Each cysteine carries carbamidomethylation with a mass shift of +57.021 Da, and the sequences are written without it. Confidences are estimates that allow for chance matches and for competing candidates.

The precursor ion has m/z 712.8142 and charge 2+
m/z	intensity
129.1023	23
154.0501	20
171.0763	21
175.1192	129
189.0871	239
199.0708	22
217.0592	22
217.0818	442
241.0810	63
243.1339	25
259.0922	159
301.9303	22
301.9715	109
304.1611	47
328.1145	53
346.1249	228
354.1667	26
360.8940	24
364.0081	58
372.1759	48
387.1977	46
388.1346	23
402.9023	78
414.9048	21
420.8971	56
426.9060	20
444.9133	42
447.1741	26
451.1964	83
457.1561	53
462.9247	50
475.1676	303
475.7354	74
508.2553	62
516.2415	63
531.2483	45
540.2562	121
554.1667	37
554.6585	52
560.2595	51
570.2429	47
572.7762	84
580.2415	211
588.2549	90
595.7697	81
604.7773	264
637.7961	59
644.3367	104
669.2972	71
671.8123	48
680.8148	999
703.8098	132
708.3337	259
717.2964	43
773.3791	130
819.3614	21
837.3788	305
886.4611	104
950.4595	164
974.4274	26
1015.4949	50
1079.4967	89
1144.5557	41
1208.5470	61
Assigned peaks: y1 at 175.1192 | a2 at 189.0871 | b2-H2O at 199.0708 | b2 at 217.0818 | int(EE-H2O) at 241.0810 | int(EL) at 243.1339 | int(EE) at 259.0922 | y2 at 304.1611 | b3-H2O at 328.1145 | b3 at 346.1249 | int(EEL-H2O) at 354.1667 | int(EEL) at 372.1759 | y3-CH4SO at 387.1977 | int(EEE) at 388.1346 | a4 at 447.1741 | y3 at 451.1964 | b4-H2O at 457.1561 | b4 at 475.1676 | y7 2+ at 475.7354 | y8-CH4SO 2+ at 508.2553 | y4-CH4SO at 516.2415 | y8-H2O 2+ at 531.2483 | y8 2+ at 540.2562 | a5 at 560.2595 | b5-H2O at 570.2429 | y9-CH4SO 2+ at 572.7762 | y4 at 580.2415 | b5 at 588.2549 | y9-H2O 2+ at 595.7697 | y9 2+ at 604.7773 | y5-CH4SO at 644.3367 | y10 2+ at 669.2972 | prec-CH4SO 2+ at 680.8148 | prec-H2O 2+ at 703.8098 | y5 at 708.3337 | b6 at 717.2964 | y6-CH4SO at 773.3791 | y6-H2O at 819.3614 | y6 at 837.3788 | y7-CH4SO at 886.4611 | y7 at 950.4595 | b8 at 974.4274 | y8 at 1079.4967 | y9-CH4SO at 1144.5557 | y9 at 1208.5470
Sequence: SEEELEKEM[+15.9949]ER, probability 99%
Calculated mass: 1423.6137 Da
Precursor mass error: +0.1 ppm
Bond coverage: 10 of 10
Observed mass: 1423.614 Da
Residues whose order the peaks leave open: none

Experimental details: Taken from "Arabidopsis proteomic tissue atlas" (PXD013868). The sample analysed here came from Arabidopsis thaliana. Cleaved with trypsin. Acquired on Q Exactive HF with HCD.